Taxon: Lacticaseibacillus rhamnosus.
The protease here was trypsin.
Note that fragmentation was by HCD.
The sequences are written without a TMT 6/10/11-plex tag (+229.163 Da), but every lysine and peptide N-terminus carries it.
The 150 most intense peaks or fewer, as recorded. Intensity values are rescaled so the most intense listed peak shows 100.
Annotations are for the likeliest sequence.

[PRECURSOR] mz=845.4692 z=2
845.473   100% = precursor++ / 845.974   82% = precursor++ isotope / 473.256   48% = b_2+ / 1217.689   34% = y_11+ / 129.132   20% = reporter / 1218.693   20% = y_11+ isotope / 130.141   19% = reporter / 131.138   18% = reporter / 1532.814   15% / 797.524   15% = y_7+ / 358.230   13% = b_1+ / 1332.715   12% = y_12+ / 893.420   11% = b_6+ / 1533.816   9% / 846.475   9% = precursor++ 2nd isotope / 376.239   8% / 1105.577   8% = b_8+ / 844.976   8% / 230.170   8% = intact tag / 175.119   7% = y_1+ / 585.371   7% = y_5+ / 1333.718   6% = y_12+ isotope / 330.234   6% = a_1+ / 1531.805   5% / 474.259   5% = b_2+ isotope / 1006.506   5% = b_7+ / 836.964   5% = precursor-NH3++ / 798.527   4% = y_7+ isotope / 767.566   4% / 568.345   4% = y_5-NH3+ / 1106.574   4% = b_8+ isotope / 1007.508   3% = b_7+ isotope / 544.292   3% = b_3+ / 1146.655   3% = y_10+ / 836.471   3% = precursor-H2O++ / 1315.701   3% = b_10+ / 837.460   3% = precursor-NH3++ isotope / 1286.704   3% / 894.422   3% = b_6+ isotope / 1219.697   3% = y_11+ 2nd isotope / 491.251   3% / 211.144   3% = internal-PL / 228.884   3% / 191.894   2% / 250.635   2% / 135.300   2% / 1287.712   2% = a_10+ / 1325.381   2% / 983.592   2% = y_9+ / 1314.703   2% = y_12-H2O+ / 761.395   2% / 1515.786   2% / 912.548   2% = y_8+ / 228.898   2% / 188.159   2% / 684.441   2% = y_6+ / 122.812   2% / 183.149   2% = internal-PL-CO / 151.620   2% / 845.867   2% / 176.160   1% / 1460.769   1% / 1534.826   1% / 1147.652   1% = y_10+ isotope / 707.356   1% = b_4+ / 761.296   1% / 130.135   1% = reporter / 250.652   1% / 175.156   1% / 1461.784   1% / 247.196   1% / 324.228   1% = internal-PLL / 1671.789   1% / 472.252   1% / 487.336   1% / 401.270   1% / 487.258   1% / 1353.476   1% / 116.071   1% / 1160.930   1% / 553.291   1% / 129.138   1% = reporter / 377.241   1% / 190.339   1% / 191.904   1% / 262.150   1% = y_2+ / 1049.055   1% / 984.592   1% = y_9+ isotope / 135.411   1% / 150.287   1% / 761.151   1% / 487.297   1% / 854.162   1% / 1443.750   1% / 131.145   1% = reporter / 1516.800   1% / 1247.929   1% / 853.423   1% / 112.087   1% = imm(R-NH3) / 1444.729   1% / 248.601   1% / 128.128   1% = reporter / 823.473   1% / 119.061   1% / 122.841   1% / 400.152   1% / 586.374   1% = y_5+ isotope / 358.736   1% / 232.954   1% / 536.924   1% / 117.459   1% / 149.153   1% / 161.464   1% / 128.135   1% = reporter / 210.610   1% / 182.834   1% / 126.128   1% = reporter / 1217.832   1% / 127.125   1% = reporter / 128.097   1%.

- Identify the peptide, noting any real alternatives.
  QN(deam)AYADIVPLLSR
Estimated confidence: secure, 99%
Runners-up: none

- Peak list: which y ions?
  y1, y2, y5, y6, y7, y8, y9, y10, y11 and y12.

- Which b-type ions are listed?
  b1, b2, b3, b4, b6, b7, b8 and b10.